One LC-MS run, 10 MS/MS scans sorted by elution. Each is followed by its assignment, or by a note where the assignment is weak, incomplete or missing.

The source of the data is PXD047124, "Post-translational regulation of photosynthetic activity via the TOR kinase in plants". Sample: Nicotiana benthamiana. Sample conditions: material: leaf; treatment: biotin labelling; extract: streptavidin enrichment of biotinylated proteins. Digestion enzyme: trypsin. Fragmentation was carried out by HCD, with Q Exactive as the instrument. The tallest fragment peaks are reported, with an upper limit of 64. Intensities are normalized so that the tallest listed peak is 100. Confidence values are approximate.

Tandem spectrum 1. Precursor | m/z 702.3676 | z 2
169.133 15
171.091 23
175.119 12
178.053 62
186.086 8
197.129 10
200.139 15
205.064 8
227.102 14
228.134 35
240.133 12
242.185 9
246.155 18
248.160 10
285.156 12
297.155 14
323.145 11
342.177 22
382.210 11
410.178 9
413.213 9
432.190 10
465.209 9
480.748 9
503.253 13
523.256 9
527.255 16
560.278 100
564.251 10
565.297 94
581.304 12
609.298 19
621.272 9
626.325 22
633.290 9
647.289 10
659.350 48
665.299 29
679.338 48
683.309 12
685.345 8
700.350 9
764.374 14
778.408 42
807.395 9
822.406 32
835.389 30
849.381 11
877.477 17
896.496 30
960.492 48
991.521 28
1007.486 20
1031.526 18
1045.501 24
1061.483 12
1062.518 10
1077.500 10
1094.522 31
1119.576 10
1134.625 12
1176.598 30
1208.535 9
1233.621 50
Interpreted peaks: {"y2": 248.16, "y5": 565.30, "y6": 679.34, "y7": 778.41, "y8": 877.48, "y9": 991.52, "y11": 1119.58, "y12": 1176.60, "y13": 1233.62, "b2": 228.13, "b3": 285.16, "b4": 342.18, "b5": 413.21, "b6": 527.26, "b7": 626.33, "b7-17": 609.30, "b9-17": 822.41, "a2": 200.14, "int(GGA)": 186.09, "int(NPGY)": 432.19}
Call: [+57.0215]-LGGGANVVNPGYTK - 80%; else none of these - 20%
Measured neutral mass: 1402.721 Da

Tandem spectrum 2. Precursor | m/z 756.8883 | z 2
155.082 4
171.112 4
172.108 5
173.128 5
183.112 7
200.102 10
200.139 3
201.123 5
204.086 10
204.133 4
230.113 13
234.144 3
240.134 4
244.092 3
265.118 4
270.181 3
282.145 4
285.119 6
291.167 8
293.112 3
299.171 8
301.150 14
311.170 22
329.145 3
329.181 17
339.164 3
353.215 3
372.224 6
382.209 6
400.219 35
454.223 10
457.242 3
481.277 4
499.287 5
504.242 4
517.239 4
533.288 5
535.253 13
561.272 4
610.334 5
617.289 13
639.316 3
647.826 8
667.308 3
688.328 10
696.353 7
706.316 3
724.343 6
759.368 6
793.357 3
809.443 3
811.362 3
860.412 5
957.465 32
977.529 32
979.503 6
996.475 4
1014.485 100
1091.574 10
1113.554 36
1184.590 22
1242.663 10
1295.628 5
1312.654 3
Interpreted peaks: {"y2": 204.13, "y3": 291.17, "y4": 454.22, "y5": 617.29, "y6": 688.33, "y7": 759.37, "y8": 860.41, "y9": 957.47, "y10": 1014.49, "y11": 1113.55, "y12": 1184.59, "y13": 1312.65, "b2": 201.12, "b3": 329.18, "b4": 400.22, "b5": 499.29, "y10-18": 996.48, "y13-17": 1295.63, "y13-18^2": 647.83, "b2-18": 183.11, "b3-18": 311.17, "b4-18": 382.21, "b5-18": 481.28, "a2": 173.13, "a4": 372.22, "int(GP)": 155.08, "int(AV)": 171.11, "int(QA-28)": 172.11, "int(QA)": 200.10, "int(TQ)": 230.11, "int(QAV)": 299.17, "int(TQA)": 301.15, "int(PTAAY)": 504.24, "int(PTAAYY)": 667.31}
Call: VTQAVGPTAAYYSGK - 75%; else none of these - 25%
Measured neutral mass: 1511.762 Da

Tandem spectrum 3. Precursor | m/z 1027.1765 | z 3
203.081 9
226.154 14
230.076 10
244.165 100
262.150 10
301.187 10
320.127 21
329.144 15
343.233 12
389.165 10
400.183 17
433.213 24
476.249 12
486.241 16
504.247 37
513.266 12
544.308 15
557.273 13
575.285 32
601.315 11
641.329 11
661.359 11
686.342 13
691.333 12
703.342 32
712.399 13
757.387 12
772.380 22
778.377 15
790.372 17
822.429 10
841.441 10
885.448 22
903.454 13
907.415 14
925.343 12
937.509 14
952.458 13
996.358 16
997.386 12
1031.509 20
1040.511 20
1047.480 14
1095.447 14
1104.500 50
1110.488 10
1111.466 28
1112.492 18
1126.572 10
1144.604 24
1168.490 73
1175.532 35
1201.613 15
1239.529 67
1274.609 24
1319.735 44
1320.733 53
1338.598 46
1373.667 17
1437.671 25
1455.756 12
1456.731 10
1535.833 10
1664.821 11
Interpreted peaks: {"y2": 244.17, "y3": 343.23, "y5": 544.31, "y10": 1111.47, "y11": 1168.49, "y12": 1239.53, "y13": 1338.60, "y14": 1437.67, "b3": 320.13, "b4": 433.21, "b5": 504.25, "b6": 575.29, "b7": 703.34, "b8": 790.37, "b9": 903.45, "b10": 1031.51, "b11": 1144.60, "b12": 1201.61, "y2-18": 226.15, "b5-18": 486.24, "b6-18": 557.27, "b9-18": 885.45, "a5": 476.25, "int(ND)": 230.08, "int(NDV)": 329.14, "int(GIND)": 400.18}
Call: ATM[+15.9949]LAAQSIQLGINDVVVAGGM[+31.9898]ESMSNVPK - 45%; else ATM[+15.9949]LAAQSIQLGINDVVVAGGMESM[+31.9898]SNVPK - 40%
The site of the modification is ambiguous.
Measured neutral mass: 3078.508 Da

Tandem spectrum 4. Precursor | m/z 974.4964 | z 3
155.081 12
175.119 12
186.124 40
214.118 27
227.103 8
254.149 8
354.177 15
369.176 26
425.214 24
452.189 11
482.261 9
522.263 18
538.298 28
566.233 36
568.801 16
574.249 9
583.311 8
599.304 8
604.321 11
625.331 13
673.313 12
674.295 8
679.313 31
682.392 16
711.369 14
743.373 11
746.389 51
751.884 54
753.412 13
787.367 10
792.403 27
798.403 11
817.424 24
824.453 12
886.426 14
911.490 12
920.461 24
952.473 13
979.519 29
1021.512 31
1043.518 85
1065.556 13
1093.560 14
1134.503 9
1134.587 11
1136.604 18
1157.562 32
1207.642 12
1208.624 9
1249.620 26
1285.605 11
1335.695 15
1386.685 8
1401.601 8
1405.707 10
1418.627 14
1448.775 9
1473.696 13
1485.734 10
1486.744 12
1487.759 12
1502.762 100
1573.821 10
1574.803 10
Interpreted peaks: {"y1": 175.12, "y6": 746.39, "y7": 817.42, "y9": 1043.52, "y9^2": 522.26, "y10": 1157.56, "y13": 1473.70, "b5": 354.18, "b6": 425.21, "b7": 538.30, "b8": 625.33, "b11": 952.47, "b12": 1065.56, "b13": 1136.60, "b14": 1207.64, "b15": 1335.70, "b16": 1448.78, "y6-64": 682.39, "y9-64": 979.52, "y10-64": 1093.56, "int(PSE[+14.0157]LAA)": 583.31}
Call: AGPGAAISPSE[+14.0157]LAAQLSTQNPEAPVM[+15.9949]LDR - 85%; else none of these - 15%
Measured neutral mass: 2920.467 Da | Order not shown by the fragments: A1-A5, P9-E11, S17-Q19, P21-E22, P24-D28

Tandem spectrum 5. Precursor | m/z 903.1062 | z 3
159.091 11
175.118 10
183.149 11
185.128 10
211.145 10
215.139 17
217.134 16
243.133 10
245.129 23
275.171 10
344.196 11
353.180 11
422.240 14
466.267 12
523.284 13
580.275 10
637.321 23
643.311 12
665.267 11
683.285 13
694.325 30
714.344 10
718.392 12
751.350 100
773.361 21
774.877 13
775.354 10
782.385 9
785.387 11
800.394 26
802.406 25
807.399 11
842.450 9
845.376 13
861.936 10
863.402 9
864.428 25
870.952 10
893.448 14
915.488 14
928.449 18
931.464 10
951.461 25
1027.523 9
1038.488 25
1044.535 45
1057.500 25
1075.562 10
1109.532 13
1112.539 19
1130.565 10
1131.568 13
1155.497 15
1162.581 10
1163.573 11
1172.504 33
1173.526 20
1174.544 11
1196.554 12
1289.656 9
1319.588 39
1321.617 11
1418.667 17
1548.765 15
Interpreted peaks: {"y2": 275.17, "y3": 422.24, "y4": 523.28, "y5": 637.32, "y6": 800.39, "y7": 928.45, "y8": 1057.50, "y9": 1172.50, "y10": 1319.59, "y11": 1418.67, "b8": 802.41, "b9": 915.49, "b10": 1044.54, "y6-18": 782.39, "y9-17": 1155.50, "b6-17": 643.31, "b7-17": 714.34, "b8-17": 785.39, "b10-17": 1027.52, "int(PFV)": 344.20}
Call: LGFVENAAIEPFVFDEQYNTFQK selected as M+1 - 99%
Measured neutral mass: 2706.297 Da (M+1 peak) | Order not shown by the fragments: L1-A8, P11-F12, Q22-K23

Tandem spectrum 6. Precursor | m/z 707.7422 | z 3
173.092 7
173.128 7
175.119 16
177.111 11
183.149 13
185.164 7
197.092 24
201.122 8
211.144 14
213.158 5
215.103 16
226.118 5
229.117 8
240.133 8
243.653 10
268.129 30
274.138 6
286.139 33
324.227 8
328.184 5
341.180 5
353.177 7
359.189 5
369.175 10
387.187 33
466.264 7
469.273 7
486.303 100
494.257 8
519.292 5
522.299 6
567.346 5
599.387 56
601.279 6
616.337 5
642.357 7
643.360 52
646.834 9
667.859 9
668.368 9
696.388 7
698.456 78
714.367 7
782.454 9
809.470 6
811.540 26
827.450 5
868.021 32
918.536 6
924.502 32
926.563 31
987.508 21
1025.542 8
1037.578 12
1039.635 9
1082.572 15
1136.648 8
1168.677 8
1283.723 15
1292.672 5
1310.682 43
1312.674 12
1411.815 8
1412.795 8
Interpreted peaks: {"y1": 175.12, "y4": 486.30, "y4^2": 243.65, "y5": 599.39, "y6": 698.46, "y7": 811.54, "y8": 926.56, "y11": 1283.72, "y11^2": 642.36, "y12": 1411.82, "y15^2": 868.02, "y16^2": 918.54, "b2": 173.09, "b3": 286.14, "b4": 387.19, "b10": 1082.57, "b12": 1310.68, "y4-17": 469.27, "b3-18": 268.13, "b4-18": 369.18, "b12-18": 1292.67, "b12-18^2": 646.83, "int(PL-28)": 183.15, "int(IV-28)": 185.16, "int(TP[+15.9949]-18)": 197.09, "int(LD-28)": 201.12, "int(PL)": 211.14, "int(IV)": 213.16, "int(TP[+15.9949])": 215.10, "int(LD)": 229.12, "int(PLL)": 324.23, "int(DIV)": 328.18, "int(PLLKD)": 567.35, "int(PLLKDE)": 696.39}
Call: ATP[+15.9949]TPLLKDELDIVIPTIR - 90%
Measured neutral mass: 2120.205 Da | Order not shown by the fragments: A1-T2, P5-L7, D9-E10, P16-I18

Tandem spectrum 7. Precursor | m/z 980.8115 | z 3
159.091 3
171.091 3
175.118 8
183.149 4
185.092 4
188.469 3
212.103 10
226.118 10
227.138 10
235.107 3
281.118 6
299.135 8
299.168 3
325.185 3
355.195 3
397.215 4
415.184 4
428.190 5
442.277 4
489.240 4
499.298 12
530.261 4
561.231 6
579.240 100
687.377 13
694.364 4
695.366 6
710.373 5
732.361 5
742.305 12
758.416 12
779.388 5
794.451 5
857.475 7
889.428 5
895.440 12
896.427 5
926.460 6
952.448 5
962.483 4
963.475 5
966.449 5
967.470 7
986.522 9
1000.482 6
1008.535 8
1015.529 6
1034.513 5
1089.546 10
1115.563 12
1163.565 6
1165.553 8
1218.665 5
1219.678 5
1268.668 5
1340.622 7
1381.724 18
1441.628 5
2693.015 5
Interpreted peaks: {"y1": 175.12, "y4": 442.28, "y5": 499.30, "y7": 687.38, "y8": 758.42, "y9": 857.48, "y10": 986.52, "y11": 1115.56, "y19-17^2": 952.45, "W immonium": 159.09}
Call: ATSAAGTIMTLSSWATSSVEEVASTGPGIR selected as M+2 - 90%
Measured neutral mass: 2939.413 Da (M+2 peak) | Order not shown by the fragments: A1-V19, S24-T25, P27-I29

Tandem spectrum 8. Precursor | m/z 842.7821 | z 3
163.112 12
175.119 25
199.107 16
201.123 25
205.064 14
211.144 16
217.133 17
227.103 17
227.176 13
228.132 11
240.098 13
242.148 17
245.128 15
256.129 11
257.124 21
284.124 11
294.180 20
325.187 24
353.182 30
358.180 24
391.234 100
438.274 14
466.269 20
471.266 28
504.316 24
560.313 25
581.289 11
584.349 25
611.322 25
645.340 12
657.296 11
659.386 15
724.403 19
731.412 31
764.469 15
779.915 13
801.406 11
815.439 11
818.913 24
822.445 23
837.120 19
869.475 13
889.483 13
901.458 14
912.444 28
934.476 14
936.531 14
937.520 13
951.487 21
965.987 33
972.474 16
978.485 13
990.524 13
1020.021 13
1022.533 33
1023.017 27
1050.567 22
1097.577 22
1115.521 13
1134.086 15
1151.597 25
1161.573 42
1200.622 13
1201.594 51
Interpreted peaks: {"y2": 294.18, "y3": 391.23, "y4": 504.32, "y6": 764.47, "y9": 1050.57, "y10": 1151.60, "y15^2": 818.91, "b3": 256.13, "b8": 889.48, "b6-18": 611.32, "b7-18": 724.40, "b10-18": 1097.58, "a3": 228.13, "int(PEG)": 284.12, "int(PIM[+15.9949])": 358.18, "int(PIM[+15.9949]L)": 471.27, "int(PIM[+15.9949]LL)": 584.35, "int(PIM[+15.9949]LLF)": 731.41}
Call: SAPIM[+15.9949]LLFPEGTTTNGDFLLPFK selected as M+1 - 90%
Measured neutral mass: 2525.324 Da (M+1 peak) | Order not shown by the fragments: S1-P3, I4-F8, P9-T13, N15-D17, F18-L19, F22-K23

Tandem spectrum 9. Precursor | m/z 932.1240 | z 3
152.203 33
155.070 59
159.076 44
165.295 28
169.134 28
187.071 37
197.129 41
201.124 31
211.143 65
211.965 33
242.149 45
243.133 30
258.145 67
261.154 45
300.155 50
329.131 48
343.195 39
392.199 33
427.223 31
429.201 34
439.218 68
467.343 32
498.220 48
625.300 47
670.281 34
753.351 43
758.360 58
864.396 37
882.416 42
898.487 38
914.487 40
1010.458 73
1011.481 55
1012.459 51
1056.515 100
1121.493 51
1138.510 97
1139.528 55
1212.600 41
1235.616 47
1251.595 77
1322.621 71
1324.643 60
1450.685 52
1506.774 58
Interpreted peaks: {"y3": 439.22, "y4": 625.30, "y5": 753.35, "y7": 1010.46, "y8": 1138.51, "y9": 1251.60, "y10": 1322.62, "y11": 1450.69, "b2": 187.07, "b3": 300.16, "b4": 429.20, "b7": 758.36, "b10": 1056.52, "y2-18": 258.15, "y6-17": 864.40, "y8-17": 1121.49, "b5-18": 498.22, "a2": 159.08, "int(SL)": 201.12, "int(LQ)": 242.15, "int(LE)": 243.13}
Call: DALESLEAQVSSLQALQEQQWYEK selected as M+1 - 99%
Measured neutral mass: 2793.350 Da (M+1 peak) | Order not shown by the fragments: D1-A2, S5-E7, A8-V10, S11-L13, E18-Q19, Y22-K24

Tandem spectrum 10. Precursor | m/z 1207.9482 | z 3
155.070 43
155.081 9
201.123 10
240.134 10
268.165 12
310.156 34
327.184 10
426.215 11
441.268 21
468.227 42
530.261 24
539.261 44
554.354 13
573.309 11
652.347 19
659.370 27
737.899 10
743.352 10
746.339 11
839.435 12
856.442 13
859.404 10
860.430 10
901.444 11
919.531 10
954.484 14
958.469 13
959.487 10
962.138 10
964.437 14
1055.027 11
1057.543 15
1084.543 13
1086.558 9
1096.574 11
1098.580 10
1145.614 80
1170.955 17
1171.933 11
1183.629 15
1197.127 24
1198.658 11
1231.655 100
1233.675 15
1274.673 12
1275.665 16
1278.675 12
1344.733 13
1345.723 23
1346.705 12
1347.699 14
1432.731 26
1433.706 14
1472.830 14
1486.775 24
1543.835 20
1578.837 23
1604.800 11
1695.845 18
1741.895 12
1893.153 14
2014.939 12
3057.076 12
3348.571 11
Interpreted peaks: {"y6": 659.37, "y8": 919.53, "y10": 1145.61, "y10^2": 573.31, "y11": 1274.67, "y12": 1345.72, "y13": 1432.73, "y19^2": 1055.03, "b2": 201.12, "b7": 743.35, "b8": 856.44, "b10": 1084.54, "b11": 1183.63, "b12-18": 1278.68, "int(PGL)": 268.17, "int(ILDV)": 441.27, "int(PGLFD)": 530.26, "y11 13C": 1275.67}
Call: TVLEDGQILDVIDTPGLFDFSAEPEFIGNEIVK selected as M+1 - 90%
Measured neutral mass: 3620.823 Da (M+1 peak) | Order not shown by the fragments: T1-V2, L3-Q7, L9-D10, I12-T14, P15-F20, P24-E25, F26-I27, G28-K33